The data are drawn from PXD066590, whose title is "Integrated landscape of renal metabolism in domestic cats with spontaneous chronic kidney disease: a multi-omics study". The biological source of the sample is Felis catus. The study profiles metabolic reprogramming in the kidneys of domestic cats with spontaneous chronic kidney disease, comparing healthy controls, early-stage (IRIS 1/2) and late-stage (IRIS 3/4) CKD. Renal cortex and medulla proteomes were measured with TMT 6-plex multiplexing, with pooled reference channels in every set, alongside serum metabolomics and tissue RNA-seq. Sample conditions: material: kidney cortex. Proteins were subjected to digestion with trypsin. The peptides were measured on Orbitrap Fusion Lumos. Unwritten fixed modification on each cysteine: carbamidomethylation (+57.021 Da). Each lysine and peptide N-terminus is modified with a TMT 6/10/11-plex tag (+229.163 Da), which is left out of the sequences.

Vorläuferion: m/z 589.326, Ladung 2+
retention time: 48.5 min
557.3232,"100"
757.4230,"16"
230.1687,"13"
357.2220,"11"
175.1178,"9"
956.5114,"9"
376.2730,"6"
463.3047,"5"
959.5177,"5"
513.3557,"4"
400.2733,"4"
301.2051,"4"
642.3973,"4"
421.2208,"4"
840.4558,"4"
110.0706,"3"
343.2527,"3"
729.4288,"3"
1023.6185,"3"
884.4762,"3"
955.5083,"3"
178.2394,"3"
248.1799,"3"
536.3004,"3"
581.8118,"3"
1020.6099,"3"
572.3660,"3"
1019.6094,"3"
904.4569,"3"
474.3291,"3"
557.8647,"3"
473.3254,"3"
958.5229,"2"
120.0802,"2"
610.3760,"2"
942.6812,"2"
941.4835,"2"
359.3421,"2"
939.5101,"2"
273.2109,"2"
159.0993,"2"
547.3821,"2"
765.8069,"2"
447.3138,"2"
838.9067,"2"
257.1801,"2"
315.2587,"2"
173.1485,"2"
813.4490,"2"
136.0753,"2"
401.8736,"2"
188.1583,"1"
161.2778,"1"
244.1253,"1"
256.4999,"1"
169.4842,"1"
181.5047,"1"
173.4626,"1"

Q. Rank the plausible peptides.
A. AVLEDM[+15.9949]VR
Assignment confidence: almost certain, 99%

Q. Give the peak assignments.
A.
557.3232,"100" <parent-CH4SO++>
757.4230,"16" <b_5>
230.1687,"13" <tag ion>
357.2220,"11" <y_3-CH4SO>
175.1178,"9" <y_1>
956.5114,"9" <unknown>
376.2730,"6" <unknown>
463.3047,"5" <unknown>
959.5177,"5" <unknown>
513.3557,"4" <b_3>
400.2733,"4" <b_2>
301.2051,"4" <b_1>
642.3973,"4" <b_4>
421.2208,"4" <y_3>
840.4558,"4" <b_6-CH4SO>
110.0706,"3" <unknown>
343.2527,"3" <unknown>
729.4288,"3" <a_5>
1023.6185,"3" <unknown>
884.4762,"3" <unknown>
955.5083,"3" <unknown>
178.2394,"3" <unknown>
248.1799,"3" <unknown>
536.3004,"3" <unknown>
581.8118,"3" <unknown>
1020.6099,"3" <unknown>
572.3660,"3" <unknown>
1019.6094,"3" <unknown>
904.4569,"3" <b_6>
474.3291,"3" <unknown>
557.8647,"3" <unknown>
473.3254,"3" <unknown>
958.5229,"2" <unknown>
120.0802,"2" <unknown>
610.3760,"2" <unknown>
942.6812,"2" <unknown>
941.4835,"2" <unknown>
359.3421,"2" <unknown>
939.5101,"2" <unknown>
273.2109,"2" <a_1>
159.0993,"2" <unknown>
547.3821,"2" <unknown>
765.8069,"2" <unknown>
447.3138,"2" <unknown>
838.9067,"2" <unknown>
257.1801,"2" <unknown>
315.2587,"2" <unknown>
173.1485,"2" <unknown>
813.4490,"2" <unknown>
136.0753,"2" <unknown>
401.8736,"2" <unknown>
188.1583,"1" <unknown>
161.2778,"1" <unknown>
244.1253,"1" <unknown>
256.4999,"1" <unknown>
169.4842,"1" <unknown>
181.5047,"1" <unknown>
173.4626,"1" <unknown>

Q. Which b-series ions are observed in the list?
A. b1, b2, b3, b4, b5 and b6.